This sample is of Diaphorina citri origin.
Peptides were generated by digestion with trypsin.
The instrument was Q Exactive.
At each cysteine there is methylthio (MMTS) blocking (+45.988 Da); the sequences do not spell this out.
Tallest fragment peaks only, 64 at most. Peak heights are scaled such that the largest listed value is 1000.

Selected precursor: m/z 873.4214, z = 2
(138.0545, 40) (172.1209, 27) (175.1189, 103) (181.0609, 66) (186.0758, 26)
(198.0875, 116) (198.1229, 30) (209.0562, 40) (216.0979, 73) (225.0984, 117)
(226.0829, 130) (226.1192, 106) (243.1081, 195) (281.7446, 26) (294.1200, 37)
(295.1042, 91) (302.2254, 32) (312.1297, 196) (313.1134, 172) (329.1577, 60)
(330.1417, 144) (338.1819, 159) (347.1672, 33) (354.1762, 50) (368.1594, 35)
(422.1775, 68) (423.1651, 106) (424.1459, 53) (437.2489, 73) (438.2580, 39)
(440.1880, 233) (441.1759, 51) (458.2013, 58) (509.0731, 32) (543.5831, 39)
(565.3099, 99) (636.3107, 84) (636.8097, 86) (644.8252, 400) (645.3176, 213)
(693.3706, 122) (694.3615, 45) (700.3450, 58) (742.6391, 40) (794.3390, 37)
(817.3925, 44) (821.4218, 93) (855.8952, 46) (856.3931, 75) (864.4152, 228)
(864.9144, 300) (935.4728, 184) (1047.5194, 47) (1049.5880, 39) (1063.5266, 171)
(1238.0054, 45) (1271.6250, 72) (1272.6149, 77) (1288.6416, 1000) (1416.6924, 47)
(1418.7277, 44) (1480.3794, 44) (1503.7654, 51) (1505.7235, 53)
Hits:
1. QNSQPQQNQQQVYR, probability 99%
PTMs: none
Chemical formula: C71H112N26O26
Calculated mass: 1744.8241 Da
Error: +2.4 ppm
Backbone bonds with an ion: 11 of 13
Protein: LOW QUALITY PROTEIN: titin (LOC103524768, A0A3Q0IN52)
Residues: 4-17
Protein's organism: Diaphorina citri
Neutral mass: 1744.828 Da
Peak labels:
1288.64: y10
644.83: y10++
864.91: precursor-NH3++
440.19: b4-H2O
864.42: precursor-H2O++
312.13: b3-H2O
243.11: b2
935.47: y7
313.11: b3-NH3
1063.53: y8
338.18: y2
330.14: b3
226.08: b2-NH3
693.37: y5
225.10: b2-H2O
198.09: int(SQ-H2O)
226.12: int(QP)
175.12: y1
565.31: y4
821.42: y6
636.81: y10-NH3++ iso1
636.31: y10-NH3++
437.25: y3
216.10: int(SQ)
1271.63: y10-NH3
458.20: b4
700.35: y11-NH3++
441.18: b4-NH3
354.18: int(QPQ)
1416.69: y11
794.34: b7-NH3
198.12: int(QP-CO)